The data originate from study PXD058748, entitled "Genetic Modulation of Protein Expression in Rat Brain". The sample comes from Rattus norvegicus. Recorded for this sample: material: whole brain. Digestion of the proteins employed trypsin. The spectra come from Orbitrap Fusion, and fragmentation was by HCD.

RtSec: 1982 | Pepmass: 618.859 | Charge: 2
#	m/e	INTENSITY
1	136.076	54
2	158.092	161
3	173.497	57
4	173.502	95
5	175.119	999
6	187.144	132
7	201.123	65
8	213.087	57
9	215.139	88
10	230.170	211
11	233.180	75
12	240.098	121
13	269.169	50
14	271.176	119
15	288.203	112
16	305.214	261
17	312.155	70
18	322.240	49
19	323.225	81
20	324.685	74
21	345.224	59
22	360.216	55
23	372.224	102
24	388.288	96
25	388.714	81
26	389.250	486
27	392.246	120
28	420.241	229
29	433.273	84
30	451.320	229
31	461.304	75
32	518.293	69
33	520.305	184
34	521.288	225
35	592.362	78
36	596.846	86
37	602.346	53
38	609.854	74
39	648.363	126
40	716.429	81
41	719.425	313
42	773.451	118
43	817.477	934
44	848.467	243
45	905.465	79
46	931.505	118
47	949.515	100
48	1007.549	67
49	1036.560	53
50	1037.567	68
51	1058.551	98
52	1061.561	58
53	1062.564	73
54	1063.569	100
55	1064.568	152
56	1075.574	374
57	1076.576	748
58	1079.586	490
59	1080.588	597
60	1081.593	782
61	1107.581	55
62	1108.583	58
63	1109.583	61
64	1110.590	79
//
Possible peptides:
#1 [TMTpro]-DTVVETIR: 0.99
Modified residues: a TMTpro tag on the N-terminus
Formula: C47[13C]7H94N12[15N]2O18
Calculated monoisotopic mass: 1235.7046 Da
Share of listed intensity explained: 46%
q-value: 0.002
Peak labels: 175.119 = y1 +R | 288.203 = y2 +I | 389.250 = y3 +T | 518.293 = y4 +E | 716.429 = y6 +VV | 817.477 = y7 +T | 420.241 = b1 +[TMTpro]-D | 521.288 = b2 +T | 719.425 = b4 +VV | 848.467 = b5 +E | 949.515 = b6 +T | 158.092 = y1-NH3 | 271.176 = y2-NH3 | 372.224 = y3-NH3 | 602.346 = b3-H2O | 931.505 = b6-H2O | 392.246 = a1 | 592.362 = a3 | 609.854 = precursor-H2O(2+) | 187.144 = internal TI-CO | 201.123 = internal TV | 215.139 = internal TI | 305.214 = cleaved tag